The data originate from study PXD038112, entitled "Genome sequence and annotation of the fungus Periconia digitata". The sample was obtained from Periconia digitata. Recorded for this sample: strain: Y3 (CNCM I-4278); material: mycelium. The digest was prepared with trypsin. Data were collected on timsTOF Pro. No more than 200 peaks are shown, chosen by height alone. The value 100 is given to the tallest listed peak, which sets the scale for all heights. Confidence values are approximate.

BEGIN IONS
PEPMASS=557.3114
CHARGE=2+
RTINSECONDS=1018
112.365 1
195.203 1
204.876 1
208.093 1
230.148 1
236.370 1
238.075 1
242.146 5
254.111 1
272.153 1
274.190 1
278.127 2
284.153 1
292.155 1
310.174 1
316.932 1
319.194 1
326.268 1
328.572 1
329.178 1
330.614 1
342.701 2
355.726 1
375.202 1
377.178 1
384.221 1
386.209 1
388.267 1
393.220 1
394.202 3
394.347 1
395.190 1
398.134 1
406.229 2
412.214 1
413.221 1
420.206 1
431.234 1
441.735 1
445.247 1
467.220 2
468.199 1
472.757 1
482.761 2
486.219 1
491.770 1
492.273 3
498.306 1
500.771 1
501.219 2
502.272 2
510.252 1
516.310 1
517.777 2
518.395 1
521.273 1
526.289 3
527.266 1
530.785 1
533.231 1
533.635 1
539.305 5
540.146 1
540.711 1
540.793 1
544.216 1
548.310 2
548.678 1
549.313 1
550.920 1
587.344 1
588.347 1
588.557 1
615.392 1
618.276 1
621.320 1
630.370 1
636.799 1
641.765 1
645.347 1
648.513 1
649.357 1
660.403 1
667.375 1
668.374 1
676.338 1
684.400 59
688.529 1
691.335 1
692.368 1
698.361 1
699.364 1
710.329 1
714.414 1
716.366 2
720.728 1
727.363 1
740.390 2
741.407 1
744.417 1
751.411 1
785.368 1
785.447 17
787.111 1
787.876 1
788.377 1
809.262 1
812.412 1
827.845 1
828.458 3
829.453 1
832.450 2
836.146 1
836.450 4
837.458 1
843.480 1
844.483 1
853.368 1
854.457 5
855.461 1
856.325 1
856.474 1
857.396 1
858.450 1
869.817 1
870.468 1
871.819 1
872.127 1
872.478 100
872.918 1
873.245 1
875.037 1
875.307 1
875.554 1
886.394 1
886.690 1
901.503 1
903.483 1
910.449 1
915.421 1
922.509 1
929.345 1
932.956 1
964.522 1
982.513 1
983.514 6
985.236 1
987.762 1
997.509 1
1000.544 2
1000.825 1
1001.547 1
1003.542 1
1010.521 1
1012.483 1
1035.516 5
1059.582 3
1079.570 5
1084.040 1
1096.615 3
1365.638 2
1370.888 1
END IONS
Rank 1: LQSTPAEIVR (99%)
Modified residues: none
Elemental formula: C48H84N14O16
Share of listed intensity explained: 60%
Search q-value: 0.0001
Neutral mass: 1112.608 Da
Peak annotations: [(242.15, "b2"), (329.18, "b3"), (342.70, "y6++"), (384.22, "y7-H2O++"), (412.21, "b4-H2O"), (413.22, "b4-H2O M+1"), (491.77, "y9-H2O++"), (500.77, "y9++"), (510.25, "b5-NH3"), (516.31, "y4"), (548.31, "parent-H2O++"), (587.34, "y5"), (588.35, "y5 M+1"), (667.38, "y6-NH3"), (684.40, "y6"), (699.36, "a7"), (710.33, "b7-NH3"), (727.36, "b7"), (785.45, "y7"), (872.48, "y8"), (983.51, "y9-NH3"), (1000.54, "y9"), (1001.55, "y9 M+1")]